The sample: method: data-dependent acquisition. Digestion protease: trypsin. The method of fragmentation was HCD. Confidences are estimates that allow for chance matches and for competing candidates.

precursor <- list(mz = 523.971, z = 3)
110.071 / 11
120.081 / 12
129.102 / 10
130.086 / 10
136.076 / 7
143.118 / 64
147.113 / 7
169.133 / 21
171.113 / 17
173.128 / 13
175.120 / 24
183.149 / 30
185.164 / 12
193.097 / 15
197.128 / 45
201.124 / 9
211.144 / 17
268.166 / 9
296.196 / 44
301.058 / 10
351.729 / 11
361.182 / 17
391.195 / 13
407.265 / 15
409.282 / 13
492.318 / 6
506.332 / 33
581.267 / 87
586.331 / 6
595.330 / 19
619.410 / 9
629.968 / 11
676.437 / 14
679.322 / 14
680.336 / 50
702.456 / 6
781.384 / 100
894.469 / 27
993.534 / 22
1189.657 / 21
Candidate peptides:
1. GLPIPVVITVYAD[+57.0215]R (35%)
2. something else (65%)
Precursor neutral mass: 1568.891 Da
Fragment matches: y1 (175.120) | y4 (581.267) | y5 (680.336) | y6 (781.384) | y6(2+) (391.195) | y7 (894.469) | y8 (993.534) | y10 (1189.657) | y10(2+) (595.330) | b2 (171.113) | b3 (268.166) | b7 (676.437) | y10-H2O(2+) (586.331) | a2 (143.118) | int(PV-CO) (169.133) | int(TV-CO) (173.128) | int(LP-CO) (183.149) | int(PV) (197.128) | int(TV) (201.124) | int(LP) (211.144) | int(PVV) (296.196) | int(PIPV) (407.265) | int(IPVV) (409.282) | int(PIPVV) (506.332) | immonium Y (136.076)